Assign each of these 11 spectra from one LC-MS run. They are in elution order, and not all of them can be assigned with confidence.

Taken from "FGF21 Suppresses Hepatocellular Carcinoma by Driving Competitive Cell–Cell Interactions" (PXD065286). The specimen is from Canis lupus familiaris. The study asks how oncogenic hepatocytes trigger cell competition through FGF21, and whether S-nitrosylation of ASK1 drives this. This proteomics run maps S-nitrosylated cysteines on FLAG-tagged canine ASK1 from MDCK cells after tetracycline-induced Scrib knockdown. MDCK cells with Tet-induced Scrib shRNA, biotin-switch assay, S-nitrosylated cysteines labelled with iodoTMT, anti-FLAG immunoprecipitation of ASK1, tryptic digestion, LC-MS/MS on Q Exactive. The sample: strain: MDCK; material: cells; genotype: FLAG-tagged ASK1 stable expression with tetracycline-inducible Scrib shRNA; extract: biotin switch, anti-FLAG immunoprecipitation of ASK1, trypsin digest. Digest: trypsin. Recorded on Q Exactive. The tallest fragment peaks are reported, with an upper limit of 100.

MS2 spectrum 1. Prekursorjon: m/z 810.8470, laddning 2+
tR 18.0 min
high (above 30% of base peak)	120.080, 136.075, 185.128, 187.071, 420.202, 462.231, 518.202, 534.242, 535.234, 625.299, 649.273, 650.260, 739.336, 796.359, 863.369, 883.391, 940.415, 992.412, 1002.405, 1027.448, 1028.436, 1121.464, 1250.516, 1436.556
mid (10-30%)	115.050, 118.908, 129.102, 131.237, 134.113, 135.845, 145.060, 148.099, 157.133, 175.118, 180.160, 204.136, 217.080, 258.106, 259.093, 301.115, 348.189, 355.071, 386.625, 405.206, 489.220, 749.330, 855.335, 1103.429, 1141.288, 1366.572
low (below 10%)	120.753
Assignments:
* 157.13 = a2
* 175.12 = y1
* 185.13 = b2
* 420.20 = y3
* 518.20 = y4-NH3
* 535.23 = y4
* 650.26 = y5
* 749.33 = y6
* 855.34 = b8-NH3
* 863.37 = y7
* 992.41 = y8
* 1103.43 = y9-H2O
* 1121.46 = y9
* 1250.52 = y10
* 1436.56 = y12
Best hit: LAADEEENVDN[Deamidated]NMR (prob. 95%)
Share of listed intensity explained: 39%

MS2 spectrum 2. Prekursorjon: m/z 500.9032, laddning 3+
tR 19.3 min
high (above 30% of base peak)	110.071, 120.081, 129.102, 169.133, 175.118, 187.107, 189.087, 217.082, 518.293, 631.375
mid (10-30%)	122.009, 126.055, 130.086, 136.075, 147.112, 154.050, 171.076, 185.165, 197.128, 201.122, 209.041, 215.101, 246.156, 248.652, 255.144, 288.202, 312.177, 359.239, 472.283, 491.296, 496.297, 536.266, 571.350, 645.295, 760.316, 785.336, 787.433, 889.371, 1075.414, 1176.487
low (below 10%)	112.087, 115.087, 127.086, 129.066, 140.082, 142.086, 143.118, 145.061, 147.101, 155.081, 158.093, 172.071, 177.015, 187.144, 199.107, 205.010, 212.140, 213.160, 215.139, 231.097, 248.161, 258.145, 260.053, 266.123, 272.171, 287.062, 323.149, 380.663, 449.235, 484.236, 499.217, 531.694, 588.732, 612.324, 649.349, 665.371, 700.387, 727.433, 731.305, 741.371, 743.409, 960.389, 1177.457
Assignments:
* 110.07 = immonium H
* 112.09 = immonium R-NH3
* 158.09 = y1-NH3
* 175.12 = y1
* 246.16 = y2
* 248.65 = y4 2+
* 323.15 = y5 2+
* 359.24 = y3
* 380.66 = y6 2+
* 484.24 = int. PVTDA
* 496.30 = y4
* 588.73 = y10 2+
* 612.32 = b6
* 645.30 = y5
* 741.37 = b7
* 760.32 = y6
* 889.37 = y7
* 960.39 = y8
* 1075.41 = y9
* 1176.49 = y10
Best hit: KPVTDAEN[+0.9840]C[+45.9877]HLAR (prob. 90%)

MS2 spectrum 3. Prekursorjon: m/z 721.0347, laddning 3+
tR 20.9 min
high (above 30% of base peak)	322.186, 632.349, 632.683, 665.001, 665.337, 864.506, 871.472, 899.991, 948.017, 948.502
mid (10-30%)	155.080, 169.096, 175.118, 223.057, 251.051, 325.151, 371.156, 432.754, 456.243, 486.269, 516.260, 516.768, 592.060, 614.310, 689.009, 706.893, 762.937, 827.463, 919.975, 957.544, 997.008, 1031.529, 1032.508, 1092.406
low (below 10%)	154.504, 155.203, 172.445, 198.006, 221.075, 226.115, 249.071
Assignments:
* 169.10 = b2
* 175.12 = y1
* 371.16 = int. PGSE
* 432.75 = y8 2+
* 516.26 = y9 2+
* 665.00 = y18 3+
* 762.94 = y14-H3PO4 2+
* 827.46 = y15-H3PO4 2+
* 864.51 = y8
* 919.98 = y16 2+
* 948.02 = y18-H3PO4 2+
* 997.01 = y18 2+
* 1032.51 = y19 2+
Best hit: PAPGSELQRPPS[Phospho]PPAAQKPR (prob. 80%)

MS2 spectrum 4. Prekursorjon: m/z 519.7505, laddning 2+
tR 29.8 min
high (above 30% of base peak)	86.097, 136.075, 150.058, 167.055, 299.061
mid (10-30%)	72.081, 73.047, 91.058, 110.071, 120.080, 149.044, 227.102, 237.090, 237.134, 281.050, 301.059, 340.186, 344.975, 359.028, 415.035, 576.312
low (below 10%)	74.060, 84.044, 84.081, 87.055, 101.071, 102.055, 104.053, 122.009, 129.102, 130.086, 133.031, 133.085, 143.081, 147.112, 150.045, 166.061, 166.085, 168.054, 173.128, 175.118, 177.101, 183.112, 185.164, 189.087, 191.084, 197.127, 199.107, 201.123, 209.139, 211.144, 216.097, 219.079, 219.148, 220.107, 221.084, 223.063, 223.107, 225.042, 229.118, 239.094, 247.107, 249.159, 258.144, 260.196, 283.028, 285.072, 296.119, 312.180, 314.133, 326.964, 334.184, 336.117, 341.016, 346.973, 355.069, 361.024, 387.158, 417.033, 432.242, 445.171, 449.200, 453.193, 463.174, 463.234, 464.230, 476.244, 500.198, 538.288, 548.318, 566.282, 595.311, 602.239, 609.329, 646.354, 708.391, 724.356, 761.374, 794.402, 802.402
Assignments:
* 72.08 = immonium V
* 84.04 = immonium E-H2O
* 86.10 = immonium L/I
* 102.06 = immonium E
* 104.05 = immonium M
* 110.07 = immonium H
* 150.06 = y1
* 209.14 = a2
* 219.08 = y2-H2O
* 237.09 = y2
* 237.13 = b2
* 314.13 = int. PES
* 334.18 = b3
* 340.19 = int. PEI
* 445.17 = y4-H2O
* 548.32 = a5
* 566.28 = int. PEIPE
* 576.31 = b5
* 802.40 = b7
Best hit: VHPEIPESM (prob. 99%)
Share of listed intensity explained: 26%

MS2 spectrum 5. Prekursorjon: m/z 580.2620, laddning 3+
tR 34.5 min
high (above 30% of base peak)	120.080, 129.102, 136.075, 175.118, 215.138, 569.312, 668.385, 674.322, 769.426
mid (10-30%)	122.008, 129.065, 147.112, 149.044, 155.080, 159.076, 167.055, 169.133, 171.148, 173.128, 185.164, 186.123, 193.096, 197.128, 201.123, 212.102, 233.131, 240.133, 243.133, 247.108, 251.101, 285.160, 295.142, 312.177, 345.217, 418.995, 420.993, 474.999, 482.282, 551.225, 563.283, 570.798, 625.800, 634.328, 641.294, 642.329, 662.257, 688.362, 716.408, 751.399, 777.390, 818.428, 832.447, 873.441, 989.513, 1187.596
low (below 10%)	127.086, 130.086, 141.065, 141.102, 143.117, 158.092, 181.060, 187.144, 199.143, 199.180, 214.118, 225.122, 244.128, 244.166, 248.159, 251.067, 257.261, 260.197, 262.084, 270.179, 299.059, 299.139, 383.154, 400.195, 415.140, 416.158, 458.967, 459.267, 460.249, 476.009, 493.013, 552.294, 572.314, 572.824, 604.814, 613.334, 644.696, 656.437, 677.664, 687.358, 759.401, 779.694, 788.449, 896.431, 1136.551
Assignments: none
Best hit: unidentified

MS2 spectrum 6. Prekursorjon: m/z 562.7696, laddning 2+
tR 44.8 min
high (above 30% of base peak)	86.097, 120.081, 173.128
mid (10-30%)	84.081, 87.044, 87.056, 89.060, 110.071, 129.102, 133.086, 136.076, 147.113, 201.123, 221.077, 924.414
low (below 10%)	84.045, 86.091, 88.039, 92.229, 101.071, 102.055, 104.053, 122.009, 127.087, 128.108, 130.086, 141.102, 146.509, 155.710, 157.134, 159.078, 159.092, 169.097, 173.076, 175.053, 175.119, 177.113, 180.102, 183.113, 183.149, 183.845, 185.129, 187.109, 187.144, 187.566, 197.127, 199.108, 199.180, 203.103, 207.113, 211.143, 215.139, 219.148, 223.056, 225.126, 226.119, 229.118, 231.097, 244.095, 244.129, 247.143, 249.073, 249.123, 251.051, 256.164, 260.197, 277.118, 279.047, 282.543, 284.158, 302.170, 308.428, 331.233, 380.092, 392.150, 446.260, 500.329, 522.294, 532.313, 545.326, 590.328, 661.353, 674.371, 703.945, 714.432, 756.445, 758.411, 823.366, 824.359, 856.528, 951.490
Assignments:
* 84.05 = immonium E-H2O
* 84.08 = immonium K-NH3
* 86.10 = immonium L/I
* 88.04 = immonium D
* 102.06 = immonium E
* 129.10 = y1-H2O
* 130.09 = y1-NH3
* 147.11 = y1
* 157.13 = int. AL-CO
* 173.13 = a2
* 183.11 = b2-H2O
* 185.13 = int. AL
* 187.14 = int. LT-CO
* 197.13 = int. LT-H2O
* 201.12 = b2
* 215.14 = int. LT
* 223.06 = int. TC[+45.9877]-CO
* 229.12 = int. EV
* 251.05 = int. TC[+45.9877]
* 260.20 = y2
* 279.05 = int. C[+45.9877]E
* 284.16 = b3-H2O
* 302.17 = b3
* 331.23 = y3
* 380.09 = int. TC[+45.9877]E
* 446.26 = y4
* 545.33 = y5
* 674.37 = y6
* 823.37 = y7
* 924.41 = y8
Best hit: SLTC[+45.9877]EVDALK (prob. 90%)

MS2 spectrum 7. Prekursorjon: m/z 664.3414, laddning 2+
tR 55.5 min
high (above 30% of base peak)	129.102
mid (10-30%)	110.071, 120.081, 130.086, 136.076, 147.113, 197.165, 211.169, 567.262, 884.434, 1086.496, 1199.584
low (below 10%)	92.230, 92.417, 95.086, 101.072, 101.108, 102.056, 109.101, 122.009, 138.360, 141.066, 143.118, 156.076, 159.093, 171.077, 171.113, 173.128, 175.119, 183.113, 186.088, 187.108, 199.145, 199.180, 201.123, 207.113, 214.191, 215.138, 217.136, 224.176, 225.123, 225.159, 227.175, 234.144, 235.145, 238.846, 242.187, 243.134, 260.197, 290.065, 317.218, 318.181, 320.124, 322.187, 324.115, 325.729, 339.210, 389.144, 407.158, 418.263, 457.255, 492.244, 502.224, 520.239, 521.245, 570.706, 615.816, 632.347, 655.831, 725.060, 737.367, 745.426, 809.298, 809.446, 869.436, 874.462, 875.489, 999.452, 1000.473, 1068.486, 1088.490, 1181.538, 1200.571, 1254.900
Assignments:
* 101.11 = a1
* 120.08 = immonium F
* 129.10 = y1-H2O
* 130.09 = y1-NH3
* 147.11 = y1
* 214.19 = a2
* 224.18 = b2-H2O
* 225.16 = b2-NH3
* 242.19 = b2
* 260.20 = y2
* 317.22 = y3
* 318.18 = int. FGL
* 320.12 = int. DFG
* 407.16 = int. SDFG
* 418.26 = y4
* 567.26 = y5
* 655.83 = prec-NH3 2+
* 737.37 = y7
* 884.43 = y8
* 999.45 = y9
* 1068.49 = b10
* 1086.50 = y10
* 1199.58 = y11
Best hit: KLSDFGLC[+45.9877]TGLK (prob. 90%)

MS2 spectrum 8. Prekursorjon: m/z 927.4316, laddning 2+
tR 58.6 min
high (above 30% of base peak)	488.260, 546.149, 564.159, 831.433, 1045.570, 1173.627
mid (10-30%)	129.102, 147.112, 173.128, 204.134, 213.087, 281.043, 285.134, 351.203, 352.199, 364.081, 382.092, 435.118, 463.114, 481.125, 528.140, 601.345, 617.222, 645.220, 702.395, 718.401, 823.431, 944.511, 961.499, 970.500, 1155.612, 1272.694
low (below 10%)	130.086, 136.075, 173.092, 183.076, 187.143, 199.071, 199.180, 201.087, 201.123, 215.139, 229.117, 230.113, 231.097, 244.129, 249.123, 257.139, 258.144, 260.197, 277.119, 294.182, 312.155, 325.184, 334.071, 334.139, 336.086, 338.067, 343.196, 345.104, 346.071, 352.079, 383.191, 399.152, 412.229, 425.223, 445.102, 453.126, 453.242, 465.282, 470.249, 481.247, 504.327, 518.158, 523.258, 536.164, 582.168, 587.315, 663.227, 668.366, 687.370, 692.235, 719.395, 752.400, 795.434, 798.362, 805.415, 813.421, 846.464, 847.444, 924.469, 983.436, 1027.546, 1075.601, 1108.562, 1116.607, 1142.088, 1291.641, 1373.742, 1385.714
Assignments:
* 129.10 = y1-H2O
* 130.09 = y1-NH3
* 147.11 = y1
* 173.09 = a2
* 173.13 = int. TV-CO
* 183.08 = b2-H2O
* 187.14 = int. TL-CO
* 201.09 = b2
* 201.12 = int. TV
* 204.13 = y2
* 213.09 = int. ET-H2O
* 215.14 = int. TL
* 230.11 = int. GAT
* 231.10 = int. ET
* 257.14 = int. HF-CO
* 258.14 = int. TVG
* 281.04 = int. C[+47.9847]E
* 285.13 = int. HF
* 334.07 = b3-H2O
* 343.20 = int. GATL
* 351.20 = y3
* 352.08 = b3
* 352.20 = int. TLH
* 364.08 = int. C[+47.9847]ET-H2O
* 382.09 = int. C[+47.9847]ET
* 453.13 = a4
* 463.11 = b4-H2O
* 470.25 = y4-H2O
* 481.13 = b4
* 488.26 = y4
* 564.16 = b5-H2O
* 582.17 = b5
* 587.32 = y11 2+
* 601.35 = y5
* 663.23 = b6-H2O
* 687.37 = y13 2+
* 702.40 = y6
* 813.42 = y7-H2O
* 831.43 = y7
* 944.51 = y8
* 1027.55 = y9-H2O
* 1045.57 = y9
* 1116.61 = y10
* 1155.61 = y11-H2O
* 1173.63 = y11
* 1272.69 = y12
* 1373.74 = y13
Best hit: EAC[+47.9847]ETVGATLETLHFGK (prob. 40%)

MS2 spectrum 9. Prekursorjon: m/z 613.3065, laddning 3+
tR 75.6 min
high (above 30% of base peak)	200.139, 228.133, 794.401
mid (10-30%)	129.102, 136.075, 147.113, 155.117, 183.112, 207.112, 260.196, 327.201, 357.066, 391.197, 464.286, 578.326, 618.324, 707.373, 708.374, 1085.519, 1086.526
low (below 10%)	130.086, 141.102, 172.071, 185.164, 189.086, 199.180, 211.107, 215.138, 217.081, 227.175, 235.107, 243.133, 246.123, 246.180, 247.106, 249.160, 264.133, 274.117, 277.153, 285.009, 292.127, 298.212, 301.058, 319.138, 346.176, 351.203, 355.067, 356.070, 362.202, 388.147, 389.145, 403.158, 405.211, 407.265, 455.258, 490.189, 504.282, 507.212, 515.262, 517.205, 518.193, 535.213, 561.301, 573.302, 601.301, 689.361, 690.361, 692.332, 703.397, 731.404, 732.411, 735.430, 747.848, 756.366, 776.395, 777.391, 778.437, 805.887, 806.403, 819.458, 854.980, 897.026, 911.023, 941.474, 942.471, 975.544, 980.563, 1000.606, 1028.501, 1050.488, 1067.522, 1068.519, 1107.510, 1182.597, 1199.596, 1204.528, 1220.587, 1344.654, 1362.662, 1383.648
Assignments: none
Best hit: no peptide assigned

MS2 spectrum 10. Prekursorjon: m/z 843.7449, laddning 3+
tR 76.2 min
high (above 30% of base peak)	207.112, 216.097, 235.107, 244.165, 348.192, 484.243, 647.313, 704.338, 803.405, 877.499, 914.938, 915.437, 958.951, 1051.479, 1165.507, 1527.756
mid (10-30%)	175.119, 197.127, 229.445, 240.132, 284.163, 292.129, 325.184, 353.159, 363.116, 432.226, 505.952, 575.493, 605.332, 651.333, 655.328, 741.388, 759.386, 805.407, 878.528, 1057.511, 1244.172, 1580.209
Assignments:
* 216.10 = b2
* 244.17 = y2
* 292.13 = int. GYA
* 348.19 = int. YAL
* 363.12 = int. NC[+45.9877]V
* 432.23 = y4
* 647.31 = y6
* 704.34 = y7
* 759.39 = b7
* 803.41 = y8
* 1051.48 = y10
* 1165.51 = y11
Best hit: SQTESLLISGYALNC[+45.9877]VVGSQGMPK at M+1 (prob. 90%)

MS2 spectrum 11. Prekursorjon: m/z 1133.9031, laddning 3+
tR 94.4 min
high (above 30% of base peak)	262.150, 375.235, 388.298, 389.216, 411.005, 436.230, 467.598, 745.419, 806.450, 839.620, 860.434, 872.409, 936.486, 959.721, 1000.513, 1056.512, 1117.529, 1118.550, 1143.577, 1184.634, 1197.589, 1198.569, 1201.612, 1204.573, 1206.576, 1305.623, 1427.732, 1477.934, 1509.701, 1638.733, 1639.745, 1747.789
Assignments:
* 262.15 = y2
* 375.24 = y3
* 389.22 = b3
* 745.42 = y6
* 860.43 = y7
* 1117.53 = y9
* 1204.57 = y10
* 1305.62 = y11
* 1509.70 = y13
* 1638.73 = y14
* 1639.75 = y14 M+1
Best hit: LFQVSTLDAALSGTLSGVEGFTSQEDQELLSR at M+1 (prob. 90%)
Share of listed intensity explained: 41%